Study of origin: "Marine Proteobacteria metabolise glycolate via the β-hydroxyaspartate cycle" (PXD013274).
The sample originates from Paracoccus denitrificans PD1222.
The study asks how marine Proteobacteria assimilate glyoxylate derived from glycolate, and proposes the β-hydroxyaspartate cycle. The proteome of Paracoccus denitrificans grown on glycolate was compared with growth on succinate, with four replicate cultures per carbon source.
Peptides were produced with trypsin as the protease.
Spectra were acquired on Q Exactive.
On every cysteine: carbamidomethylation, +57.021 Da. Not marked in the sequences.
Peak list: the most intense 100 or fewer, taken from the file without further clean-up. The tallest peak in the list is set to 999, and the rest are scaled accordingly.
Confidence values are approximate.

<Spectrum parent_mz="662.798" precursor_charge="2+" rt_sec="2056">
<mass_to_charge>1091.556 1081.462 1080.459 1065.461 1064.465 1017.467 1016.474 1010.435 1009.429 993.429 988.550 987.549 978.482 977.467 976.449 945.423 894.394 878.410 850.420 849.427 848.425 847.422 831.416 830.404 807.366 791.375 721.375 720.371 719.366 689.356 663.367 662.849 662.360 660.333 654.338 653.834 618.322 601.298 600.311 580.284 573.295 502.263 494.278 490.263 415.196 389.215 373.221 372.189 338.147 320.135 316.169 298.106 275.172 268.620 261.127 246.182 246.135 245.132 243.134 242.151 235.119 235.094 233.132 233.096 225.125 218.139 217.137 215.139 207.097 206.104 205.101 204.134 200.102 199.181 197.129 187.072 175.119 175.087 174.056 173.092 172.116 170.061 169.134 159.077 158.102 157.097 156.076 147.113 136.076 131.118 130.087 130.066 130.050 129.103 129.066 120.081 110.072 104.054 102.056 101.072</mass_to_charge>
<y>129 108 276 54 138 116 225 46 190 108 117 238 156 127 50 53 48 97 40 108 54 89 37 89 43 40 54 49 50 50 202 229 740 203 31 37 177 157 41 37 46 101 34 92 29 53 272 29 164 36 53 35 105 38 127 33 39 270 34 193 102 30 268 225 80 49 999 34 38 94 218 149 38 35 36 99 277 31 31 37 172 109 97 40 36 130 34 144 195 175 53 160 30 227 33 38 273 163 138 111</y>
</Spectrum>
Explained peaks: y1 175.119 | y3 373.221 | y4 502.263 | y5 573.295 | y6 660.333 | y7 807.366 | y8 894.394 | y9 1009.429 | y10 1080.459 | b2 245.132 | b3 316.169 | y8-CH4SO 830.404 | y9-CH4SO 945.423 | a2 217.137 | imm(E) 102.056 | imm(M) 104.054 | a2 iso1 218.139 | b2 iso1 246.135 | y9 iso1 1010.435 | y10 iso1 1081.462
Match: MLADSM[Oxidation]SAEPTR (confidence 0.99)
Modifications: oxidation on M6 | Chemical formula: C52H89N15O21S2 | Matched intensity: 29% | Cleavages seen: 9 of 11 | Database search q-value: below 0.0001 | Source protein: Transcriptional regulator, MarR family (Pden_3047, A1B6I4) | Location: 148-159 | Species: Paracoccus denitrificans | Precursor neutral mass: 1323.581 Da | Order taken from the database: M1-L2, P10-T11